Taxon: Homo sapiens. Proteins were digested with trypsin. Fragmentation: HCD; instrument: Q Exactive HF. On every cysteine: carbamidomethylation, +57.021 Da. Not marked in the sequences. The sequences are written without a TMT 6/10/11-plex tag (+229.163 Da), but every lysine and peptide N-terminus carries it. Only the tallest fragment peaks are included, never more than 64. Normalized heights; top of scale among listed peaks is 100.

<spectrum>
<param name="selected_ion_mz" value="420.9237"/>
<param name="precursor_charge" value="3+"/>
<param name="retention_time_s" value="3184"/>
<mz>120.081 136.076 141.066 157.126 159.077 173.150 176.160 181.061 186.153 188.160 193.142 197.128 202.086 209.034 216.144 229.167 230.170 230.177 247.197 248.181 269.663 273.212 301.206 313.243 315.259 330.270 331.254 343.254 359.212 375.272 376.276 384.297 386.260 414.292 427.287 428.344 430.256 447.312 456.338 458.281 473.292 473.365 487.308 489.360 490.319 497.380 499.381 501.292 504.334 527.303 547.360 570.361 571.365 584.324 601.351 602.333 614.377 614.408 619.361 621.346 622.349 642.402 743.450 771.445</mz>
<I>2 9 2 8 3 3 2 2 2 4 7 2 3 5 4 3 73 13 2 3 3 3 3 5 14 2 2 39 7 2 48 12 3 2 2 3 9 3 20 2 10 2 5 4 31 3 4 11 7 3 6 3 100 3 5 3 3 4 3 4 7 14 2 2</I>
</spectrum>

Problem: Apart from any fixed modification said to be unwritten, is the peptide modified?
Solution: No, there is none to report.

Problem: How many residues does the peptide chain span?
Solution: The peptide is 7 residues long.

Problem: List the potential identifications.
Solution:
1. LLDAENK - 99%

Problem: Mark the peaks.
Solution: 230.170 = whole tag, 315.259 = a1, 343.254 = b1, 376.276 = y1, 428.344 = a2, 456.338 = b2, 473.292 = y2-NH3, 490.319 = y2, 571.365 = b3, 601.351 = y3-H2O, 602.333 = y3-NH3, 614.408 = a4, 619.361 = y3, 642.402 = b4, 743.450 = a5, 771.445 = b5

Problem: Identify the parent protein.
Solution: Beta-glucuronidase (GUSB, P08236), residues 262 to 268.

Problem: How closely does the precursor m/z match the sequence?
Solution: The computed m/z is 420.9236; the error is therefore +0.1 ppm.